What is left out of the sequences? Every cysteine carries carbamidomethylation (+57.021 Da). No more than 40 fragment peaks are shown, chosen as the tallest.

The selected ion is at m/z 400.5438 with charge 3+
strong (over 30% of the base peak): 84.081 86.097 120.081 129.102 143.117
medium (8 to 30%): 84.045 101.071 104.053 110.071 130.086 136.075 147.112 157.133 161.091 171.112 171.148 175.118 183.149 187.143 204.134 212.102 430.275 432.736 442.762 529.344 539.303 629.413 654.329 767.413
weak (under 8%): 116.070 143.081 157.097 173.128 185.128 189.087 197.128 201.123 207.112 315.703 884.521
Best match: TSFPIDGHAVR (confident)
Chemical formula: C53H82N16O16
Monoisotopic mass: 1198.6095 Da
Precursor mass error: +0.1 ppm
Matched intensity: 39%
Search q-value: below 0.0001
Species: Phaeodactylum tricornutum
Residues whose order the peaks leave open: T1-S2, G7-V10
Peaks accounted for: 86.10 is L/I immonium | 110.07 is H immonium | 120.08 is F immonium | 161.09 is a2 | 175.12 is y1 | 189.09 is b2 | 432.74 is y8++ | 539.30 is y5 | 654.33 is y6 | 767.41 is y7

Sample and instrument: The sample material stems from Phaeodactylum tricornutum. Conditions of this sample: material: cells. Protease: trypsin. The instrument in this experiment was Q Exactive Plus.